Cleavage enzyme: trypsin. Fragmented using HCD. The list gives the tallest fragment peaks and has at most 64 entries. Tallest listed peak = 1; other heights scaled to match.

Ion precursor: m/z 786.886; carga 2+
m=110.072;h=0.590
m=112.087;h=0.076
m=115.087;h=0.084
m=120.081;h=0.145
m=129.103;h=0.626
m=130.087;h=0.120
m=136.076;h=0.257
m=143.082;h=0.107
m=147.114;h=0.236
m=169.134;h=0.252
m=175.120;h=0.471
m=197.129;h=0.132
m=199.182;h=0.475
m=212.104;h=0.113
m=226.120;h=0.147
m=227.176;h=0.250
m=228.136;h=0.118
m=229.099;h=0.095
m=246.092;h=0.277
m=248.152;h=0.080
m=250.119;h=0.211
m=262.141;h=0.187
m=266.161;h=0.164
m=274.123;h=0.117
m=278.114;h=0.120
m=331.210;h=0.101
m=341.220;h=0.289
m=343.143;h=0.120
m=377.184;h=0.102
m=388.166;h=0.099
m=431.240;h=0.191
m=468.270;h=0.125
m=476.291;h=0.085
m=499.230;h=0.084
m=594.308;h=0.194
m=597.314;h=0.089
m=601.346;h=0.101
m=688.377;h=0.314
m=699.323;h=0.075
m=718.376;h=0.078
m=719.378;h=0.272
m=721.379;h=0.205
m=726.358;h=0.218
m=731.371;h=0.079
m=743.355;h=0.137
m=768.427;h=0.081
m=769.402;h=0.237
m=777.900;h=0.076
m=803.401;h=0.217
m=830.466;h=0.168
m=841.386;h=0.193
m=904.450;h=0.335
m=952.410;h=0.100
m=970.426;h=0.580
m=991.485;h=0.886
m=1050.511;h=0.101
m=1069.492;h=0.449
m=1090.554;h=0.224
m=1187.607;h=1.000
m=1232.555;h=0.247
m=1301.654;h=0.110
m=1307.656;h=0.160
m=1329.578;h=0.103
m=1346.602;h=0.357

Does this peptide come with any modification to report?
The answer is no.

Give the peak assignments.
[(175.120, "y1"), (331.210, "y3"), (468.270, "y4"), (597.314, "y5"), (726.358, "y6"), (841.386, "y7"), (970.426, "y8"), (1069.492, "y9"), (1232.555, "y10"), (1346.602, "y11"), (227.176, "b2"), (341.220, "b3"), (952.410, "y8-H2O"), (1329.578, "y11-NH3"), (199.182, "a2"), (377.184, "internal-NYV"), (110.072, "immonium H"), (112.087, "immonium R-NH3"), (136.076, "immonium Y")]

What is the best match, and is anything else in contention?
IINYVEDEEHGVR
How sure: almost certain

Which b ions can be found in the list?
b2 and b3.

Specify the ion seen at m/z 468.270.
The m/z 468.270 peak is y4, meaning the last 4 residues (HGVR), charge 1+.